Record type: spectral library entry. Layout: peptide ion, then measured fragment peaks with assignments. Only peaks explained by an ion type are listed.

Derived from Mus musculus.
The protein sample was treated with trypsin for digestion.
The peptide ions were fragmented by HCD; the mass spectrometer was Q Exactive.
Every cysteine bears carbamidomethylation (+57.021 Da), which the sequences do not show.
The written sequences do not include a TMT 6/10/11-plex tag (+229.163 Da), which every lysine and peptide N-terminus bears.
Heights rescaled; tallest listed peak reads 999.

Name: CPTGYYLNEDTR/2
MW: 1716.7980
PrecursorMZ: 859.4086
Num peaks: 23
112.09 37 imm(R-NH3)
136.08 122 imm(Y)
158.09 81 y1-NH3
175.12 170 y1
199.11 25 internal-PT
230.17 530 whole tag
244.09 26 internal-NE
258.16 25 y2-H2O
259.14 78 y2-NH3
276.17 999 y2
362.21 481 a1
390.20 367 b1
554.26 28 internal-YYLN
588.30 35 b3
617.25 28 y5-NH3
645.32 66 b4
780.39 69 a5
808.39 117 b5
943.45 26 a6
971.45 86 b6
1130.51 29 y9
1328.61 144 y11
1442.64 49 b10
Match confidence: confident, 99%

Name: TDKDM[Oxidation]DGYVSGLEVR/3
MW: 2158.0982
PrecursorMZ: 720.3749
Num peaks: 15
136.08 194 imm(Y)
158.09 213 y1-NH3
175.12 602 y1
230.17 999 whole tag
257.16 105 y2-NH3
274.19 988 y2
331.22 95 b1
446.24 450 b2
459.77 691 b4++
660.37 161 y6
699.04 363 precursor-CH4SO+++
699.37 661 precursor-CH4SO+++ isotope
979.52 436 y9
1177.58 108 y11-CH4SO
1178.59 121 y11-CH4SO isotope
Match confidence: confident, 99%

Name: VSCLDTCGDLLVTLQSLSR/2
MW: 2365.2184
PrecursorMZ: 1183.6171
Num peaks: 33
158.09 47 y1-NH3
175.12 126 y1
201.12 40 internal-VT
230.17 999 whole tag
245.12 42 y2-NH3
248.07 39 internal-SC
262.15 33 y2
301.24 330 a1
329.24 378 b1
333.09 62 internal-CGD
388.28 39 a2
416.27 143 b2
434.14 33 internal-DTCG
462.27 76 y4
548.31 127 a3
573.30 32 y5-NH3
576.30 197 b3
590.33 61 y5
661.39 54 a4
689.39 87 b4
703.41 52 y6
804.41 318 b5
903.53 71 y8
905.46 64 b6
1016.61 39 y9
1129.70 164 y10
1175.11 37 precursor-NH3++
1237.54 140 b9
1301.75 32 y12
1302.74 34 y12 isotope
1350.62 47 b10
1562.82 80 y14
1563.82 105 y14 isotope
Match confidence: confident, 99%

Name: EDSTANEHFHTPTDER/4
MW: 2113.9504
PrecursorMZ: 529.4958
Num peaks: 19
102.06 83 imm(E)
110.07 550 imm(H)
175.12 306 y1
230.17 80 whole tag
257.14 85 internal-HF-CO
285.13 162 internal-HF
304.16 999 y2
309.15 92 y5++
359.21 140 b1
474.24 483 b2
520.24 98 y4
543.26 169 b3-H2O
557.26 114 b8++
561.27 209 b3
617.29 236 y5
644.31 169 b4-H2O
662.32 152 b4
837.39 76 y7-H2O
976.44 95 b7
Match confidence: confident, 99%

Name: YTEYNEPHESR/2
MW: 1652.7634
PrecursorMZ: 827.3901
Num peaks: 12
175.12 370 y1
230.17 999 whole tag
244.14 106 y2-H2O
262.15 486 y2
365.24 166 a1
393.23 498 b1
595.32 128 a3
623.32 531 b3
625.31 715 y5
786.39 180 b4
900.43 369 b5
1029.47 376 b6
Match confidence: confident, 99%

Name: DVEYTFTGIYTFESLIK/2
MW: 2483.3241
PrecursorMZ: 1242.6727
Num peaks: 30
120.08 199 imm(F)
136.08 172 imm(Y)
221.13 93 internal-TF-CO
230.17 828 whole tag
249.12 40 internal-TF
265.12 31 internal-YT
277.12 34 internal-FE
345.20 999 b1
376.28 772 y1
416.27 291 a2
444.27 377 b2
489.36 330 y2
545.31 225 a3
573.31 811 b3
602.44 121 y3
689.48 223 y4
708.38 172 a4
736.37 352 b4
809.42 39 a5
818.52 37 y5
819.41 167 b5-H2O
837.42 261 b5
956.49 30 a6
965.58 74 y6
966.48 45 b6-H2O
984.49 100 b6
1066.63 40 y7
1085.54 46 b7
1142.56 110 b8
1255.64 47 b9
Match confidence: confident, 99%